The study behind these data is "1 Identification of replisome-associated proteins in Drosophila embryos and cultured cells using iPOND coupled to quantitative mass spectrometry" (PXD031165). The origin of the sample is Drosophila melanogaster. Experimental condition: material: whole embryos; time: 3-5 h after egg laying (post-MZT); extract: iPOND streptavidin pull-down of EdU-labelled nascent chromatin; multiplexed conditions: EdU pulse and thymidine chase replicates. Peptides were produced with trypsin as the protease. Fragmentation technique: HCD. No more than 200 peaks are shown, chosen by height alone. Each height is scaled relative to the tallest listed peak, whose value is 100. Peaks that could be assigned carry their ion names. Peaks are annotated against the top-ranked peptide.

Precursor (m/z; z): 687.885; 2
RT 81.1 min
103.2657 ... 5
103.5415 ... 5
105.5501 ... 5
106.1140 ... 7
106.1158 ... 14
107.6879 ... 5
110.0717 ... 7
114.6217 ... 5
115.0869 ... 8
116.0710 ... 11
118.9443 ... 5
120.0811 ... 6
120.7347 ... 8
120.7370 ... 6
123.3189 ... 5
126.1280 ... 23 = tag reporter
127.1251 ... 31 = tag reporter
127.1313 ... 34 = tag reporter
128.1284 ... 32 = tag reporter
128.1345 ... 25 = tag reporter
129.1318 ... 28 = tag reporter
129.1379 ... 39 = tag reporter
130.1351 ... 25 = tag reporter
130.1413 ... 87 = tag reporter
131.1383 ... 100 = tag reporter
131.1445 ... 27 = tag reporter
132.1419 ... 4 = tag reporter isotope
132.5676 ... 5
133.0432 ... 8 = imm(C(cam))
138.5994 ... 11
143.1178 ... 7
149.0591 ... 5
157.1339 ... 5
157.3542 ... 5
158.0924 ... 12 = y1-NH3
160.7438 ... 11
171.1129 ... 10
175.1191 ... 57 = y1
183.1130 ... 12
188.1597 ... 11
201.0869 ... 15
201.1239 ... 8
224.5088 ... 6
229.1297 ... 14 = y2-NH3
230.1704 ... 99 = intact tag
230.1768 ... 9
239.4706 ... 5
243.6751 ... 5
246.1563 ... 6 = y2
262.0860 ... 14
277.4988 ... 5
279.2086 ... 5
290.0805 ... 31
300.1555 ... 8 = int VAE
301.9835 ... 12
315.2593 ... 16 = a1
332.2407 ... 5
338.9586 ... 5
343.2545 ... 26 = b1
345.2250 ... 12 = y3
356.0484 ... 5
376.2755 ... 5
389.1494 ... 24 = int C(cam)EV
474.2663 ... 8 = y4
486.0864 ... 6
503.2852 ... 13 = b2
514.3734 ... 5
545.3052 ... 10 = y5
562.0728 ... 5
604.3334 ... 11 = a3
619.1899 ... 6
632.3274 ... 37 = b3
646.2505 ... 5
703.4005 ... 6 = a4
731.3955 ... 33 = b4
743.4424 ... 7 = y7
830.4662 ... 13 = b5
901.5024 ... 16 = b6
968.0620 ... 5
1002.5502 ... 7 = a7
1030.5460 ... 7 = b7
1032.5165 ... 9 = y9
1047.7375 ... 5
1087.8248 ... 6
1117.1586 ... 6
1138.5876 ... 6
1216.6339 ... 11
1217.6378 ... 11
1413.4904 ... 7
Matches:
  (tmt)-IC(cam)EVVAEVAR	confident, 99%
Formula: C56[13C]4H104N15[15N]O18S
Calculated mass: 1373.7540 Da
Share of listed intensity explained: 70%
Backbone bonds with an ion: 9 of 9
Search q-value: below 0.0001
Taxon: Drosophila melanogaster
Measured neutral mass: 1373.755 Da
Stretches of unproven order: none